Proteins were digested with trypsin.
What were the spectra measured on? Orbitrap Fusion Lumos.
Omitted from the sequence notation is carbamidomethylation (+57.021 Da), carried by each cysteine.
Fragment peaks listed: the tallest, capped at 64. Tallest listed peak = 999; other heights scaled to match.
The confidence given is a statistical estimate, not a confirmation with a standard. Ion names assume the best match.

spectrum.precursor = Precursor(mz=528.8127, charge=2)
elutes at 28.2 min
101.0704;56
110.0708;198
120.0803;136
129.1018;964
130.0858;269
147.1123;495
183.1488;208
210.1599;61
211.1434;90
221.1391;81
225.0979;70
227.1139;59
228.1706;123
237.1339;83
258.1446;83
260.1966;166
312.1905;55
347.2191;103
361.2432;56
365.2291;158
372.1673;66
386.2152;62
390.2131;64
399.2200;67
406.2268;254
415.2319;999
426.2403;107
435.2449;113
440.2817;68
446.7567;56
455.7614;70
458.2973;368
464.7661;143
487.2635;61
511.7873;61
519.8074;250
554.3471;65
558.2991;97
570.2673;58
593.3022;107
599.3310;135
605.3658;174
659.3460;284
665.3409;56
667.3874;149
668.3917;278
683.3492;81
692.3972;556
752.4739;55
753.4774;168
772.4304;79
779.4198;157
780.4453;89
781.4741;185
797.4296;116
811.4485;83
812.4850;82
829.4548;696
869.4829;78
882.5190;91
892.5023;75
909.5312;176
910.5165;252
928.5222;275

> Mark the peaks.
147.1123 (y1), 260.1966 (y2), 361.2432 (y3), 458.2973 (y4), 605.3658 (y5), 692.3972 (y6), 829.4548 (y7), 415.2319 (y7++), 928.5222 (y8), 464.7661 (y8++), 228.1706 (b2), 365.2291 (b3), 599.3310 (b5), 797.4296 (b7), 399.2200 (b7++), 910.5165 (b8), 455.7614 (b8++), 129.1018 (y1-H2O), 130.0858 (y1-NH3), 440.2817 (y4-H2O), 221.1391 (y4-NH3++), 811.4485 (y7-H2O), 406.2268 (y7-H2O++), 210.1599 (b2-H2O), 211.1434 (b2-NH3), 347.2191 (b3-H2O), 779.4198 (b7-H2O), 390.2131 (b7-H2O++), 892.5023 (b8-H2O), 446.7567 (b8-H2O++), 882.5190 (a8), 519.8074 (p-H2O++), 225.0979 (int. HS), 237.1339 (int. VH), 312.1905 (int. PTL), 372.1673 (int. HSF), 110.0708 (imm(H)), 120.0803 (imm(F))

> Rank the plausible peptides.
KVHSFPTLK
Certainty: 99%
Could also be: n/a

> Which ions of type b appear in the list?
b2, b3, b5, b7 and b8.

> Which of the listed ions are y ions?
y1, y2, y3, y4, y5, y6, y7 and y8.